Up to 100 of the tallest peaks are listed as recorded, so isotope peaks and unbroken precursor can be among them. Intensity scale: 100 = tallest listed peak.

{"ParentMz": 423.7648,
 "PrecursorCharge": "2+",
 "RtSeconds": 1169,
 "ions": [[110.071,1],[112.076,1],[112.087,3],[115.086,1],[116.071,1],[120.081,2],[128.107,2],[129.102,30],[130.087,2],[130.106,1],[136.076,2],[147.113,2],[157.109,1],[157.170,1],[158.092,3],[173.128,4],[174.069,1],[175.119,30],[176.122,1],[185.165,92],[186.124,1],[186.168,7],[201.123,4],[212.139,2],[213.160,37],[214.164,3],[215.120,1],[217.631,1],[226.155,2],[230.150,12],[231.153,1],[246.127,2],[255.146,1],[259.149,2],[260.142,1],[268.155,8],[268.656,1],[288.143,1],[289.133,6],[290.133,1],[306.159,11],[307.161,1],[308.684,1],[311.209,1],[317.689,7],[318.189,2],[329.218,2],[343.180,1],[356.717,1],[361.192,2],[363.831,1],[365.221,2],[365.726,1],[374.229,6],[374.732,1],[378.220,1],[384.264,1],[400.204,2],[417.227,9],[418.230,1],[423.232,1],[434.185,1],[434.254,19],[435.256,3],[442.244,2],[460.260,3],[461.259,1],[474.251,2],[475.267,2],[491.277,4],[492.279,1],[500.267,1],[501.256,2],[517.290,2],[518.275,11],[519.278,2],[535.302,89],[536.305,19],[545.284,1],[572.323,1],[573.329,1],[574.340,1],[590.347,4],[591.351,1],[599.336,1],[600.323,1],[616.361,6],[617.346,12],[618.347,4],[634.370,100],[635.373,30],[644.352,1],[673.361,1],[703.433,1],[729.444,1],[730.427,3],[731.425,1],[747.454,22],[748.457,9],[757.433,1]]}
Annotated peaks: 175.12: y1 +R | 306.16: y2 +M | 434.25: y3 +K | 535.30: y4 +T | 268.16: y4++ | 634.37: y5 +V | 317.69: y5++ | 747.45: y6 +L | 374.23: y6++ | 213.16: b2 +VL | 157.11: y1-H2O | 158.09: y1-NH3 | 289.13: y2-NH3 | 417.23: y3-NH3 | 517.29: y4-H2O | 518.28: y4-NH3 | 259.15: y4-H2O++ | 616.36: y5-H2O | 617.35: y5-NH3 | 308.68: y5-H2O++ | 729.44: y6-H2O | 730.43: y6-NH3 | 365.22: y6-H2O++ | 185.17: a2 | 173.13: int. VT-CO | 201.12: int. VT | 212.14: int. TK-H2O | 230.15: int. TK | 260.14: int. KM | 311.21: int. VTK-H2O | 329.22: int. VTK | 343.18: int. TKM-H2O | 361.19: int. TKM | 460.26: int. VTKM | 112.09: imm R-NH3 | 176.12: y1 isotope | 186.17: a2 isotope | 214.16: b2 isotope | 231.15: int. TK isotope | 268.66: y4++ isotope | 290.13: y2-NH3 isotope | 307.16: y2 isotope | 318.19: y5++ isotope | 365.73: y6-H2O++ isotope | 374.73: y6++ isotope | 418.23: y3-NH3 isotope | 435.26: y3 isotope | 461.26: int. VTKM isotope | 519.28: y4-NH3 isotope | 536.31: y4 isotope | 618.35: y5-NH3 isotope | 635.37: y5 isotope | 731.43: y6-NH3 isotope | 748.46: y6 isotope
Top hit: VLVTKMR
Match confidence: 99%
PTMs: none | Formula: C37H71N11O9S | Precursor mass error: -0.8 ppm | Intensity explained: 87% | Observed mass: 845.515 Da | Order not fixed by the main ion series: none

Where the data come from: Sample conditions: run type: standard. Fragmentation mode: HCD. Origin: chemical peptide synthesis.